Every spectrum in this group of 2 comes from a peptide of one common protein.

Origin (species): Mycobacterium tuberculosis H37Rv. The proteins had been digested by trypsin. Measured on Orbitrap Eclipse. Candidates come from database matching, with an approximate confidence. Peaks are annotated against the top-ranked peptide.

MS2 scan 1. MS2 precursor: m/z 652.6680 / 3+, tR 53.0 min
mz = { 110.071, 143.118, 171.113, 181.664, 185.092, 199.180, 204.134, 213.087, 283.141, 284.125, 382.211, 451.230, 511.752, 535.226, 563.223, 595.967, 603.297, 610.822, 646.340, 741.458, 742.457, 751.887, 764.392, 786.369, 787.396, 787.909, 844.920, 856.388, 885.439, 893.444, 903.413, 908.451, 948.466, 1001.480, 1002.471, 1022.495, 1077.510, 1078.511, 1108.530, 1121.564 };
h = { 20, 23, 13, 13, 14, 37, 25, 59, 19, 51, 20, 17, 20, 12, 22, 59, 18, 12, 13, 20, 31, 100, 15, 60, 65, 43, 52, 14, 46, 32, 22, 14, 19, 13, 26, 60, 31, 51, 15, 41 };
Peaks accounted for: {"110.071": "H immonium", "143.118": "a2", "171.113": "b2", "185.092": "int PD-CO", "213.087": "int PD", "283.141": "int APN", "284.125": "int APD", "382.211": "int PNAV", "511.752": "y9²⁺", "595.967": "y17³⁺", "610.822": "y11²⁺", "646.340": "y12²⁺", "751.887": "y14²⁺", "786.369": "y7", "844.920": "y16²⁺", "885.439": "y8", "893.444": "y17²⁺", "1022.495": "y9", "1121.564": "y10"}
Putative peptide: VAPDAPNAVVHVSC(cam)GHVAR
Chance of being right: 0.99
Alternatives: none in contention

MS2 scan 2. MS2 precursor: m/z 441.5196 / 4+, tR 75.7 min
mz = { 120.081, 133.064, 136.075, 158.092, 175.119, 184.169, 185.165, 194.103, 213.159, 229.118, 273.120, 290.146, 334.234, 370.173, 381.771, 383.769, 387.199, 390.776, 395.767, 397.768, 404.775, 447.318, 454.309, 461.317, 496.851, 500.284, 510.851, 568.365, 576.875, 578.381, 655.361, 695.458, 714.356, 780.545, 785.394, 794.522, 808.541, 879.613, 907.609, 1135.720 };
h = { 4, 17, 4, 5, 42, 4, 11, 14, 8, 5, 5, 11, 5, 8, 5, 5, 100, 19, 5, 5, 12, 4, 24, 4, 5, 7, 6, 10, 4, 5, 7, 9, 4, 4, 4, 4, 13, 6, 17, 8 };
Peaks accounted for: {"158.092": "y1-NH3", "175.119": "y1", "185.165": "int VL-CO", "194.103": "y3²⁺", "213.159": "int VL", "229.118": "int ID", "273.120": "y2-NH3", "290.146": "y2", "370.173": "y3-NH3", "387.199": "y3", "395.767": "b7-H2O²⁺", "404.775": "b7²⁺", "454.309": "b8²⁺", "500.284": "y4", "510.851": "b9²⁺", "568.365": "b10²⁺", "578.381": "b5-H2O", "695.458": "b6", "780.545": "a7", "808.541": "b7", "879.613": "a8", "907.609": "b8", "1135.720": "b10"}
Putative peptide: LRKPTVLVIDQIPDR
Chance of being right: 0.99
Alternatives: none in contention

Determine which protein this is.
Acyl-AMP synthetase (fadD31, I6Y7V6).

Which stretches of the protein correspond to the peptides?
LRKPTVLVIDQIPDR (166-180), VAPDAPNAVVHVSCGHVAR (391-409).

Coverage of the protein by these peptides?
5% of the protein: 34 of 620 residues.